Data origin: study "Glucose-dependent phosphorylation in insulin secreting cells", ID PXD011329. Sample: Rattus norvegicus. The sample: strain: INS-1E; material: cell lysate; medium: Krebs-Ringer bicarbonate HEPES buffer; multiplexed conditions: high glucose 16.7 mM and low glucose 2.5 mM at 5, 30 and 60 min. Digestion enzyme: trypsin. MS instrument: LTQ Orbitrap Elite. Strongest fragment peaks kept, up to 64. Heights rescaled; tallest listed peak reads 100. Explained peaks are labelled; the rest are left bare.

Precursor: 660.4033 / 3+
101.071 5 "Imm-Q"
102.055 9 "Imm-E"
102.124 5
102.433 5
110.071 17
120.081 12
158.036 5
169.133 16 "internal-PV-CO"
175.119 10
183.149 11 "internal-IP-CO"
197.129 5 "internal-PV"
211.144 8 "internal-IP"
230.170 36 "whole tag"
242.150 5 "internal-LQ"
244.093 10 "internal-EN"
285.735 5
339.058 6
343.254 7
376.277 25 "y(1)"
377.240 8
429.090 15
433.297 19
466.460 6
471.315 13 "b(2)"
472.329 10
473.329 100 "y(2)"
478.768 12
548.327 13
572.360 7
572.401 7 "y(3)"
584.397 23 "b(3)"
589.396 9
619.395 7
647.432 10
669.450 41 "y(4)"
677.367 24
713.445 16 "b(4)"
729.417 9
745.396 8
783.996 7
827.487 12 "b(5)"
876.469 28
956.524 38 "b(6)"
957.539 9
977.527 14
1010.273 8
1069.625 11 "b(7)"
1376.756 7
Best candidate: [TMT6plex]-QILENELQIPVPK[TMT6plex] (almost certain, 98%)
Modified residues: a TMT 6/10/11-plex tag on the N-terminus and a TMT 6/10/11-plex tag on K13
Elemental formula: C85[13C]8H157N19[15N]2O25
Theoretical neutral mass: 1978.1869 Da
Explained intensity: 56%
Backbone bonds with an ion: 10 of 12
Protein: FAS-associated factor 1 (Faf1, Q924K2)
Protein's organism: Rattus norvegicus
Measured neutral mass: 1978.188 Da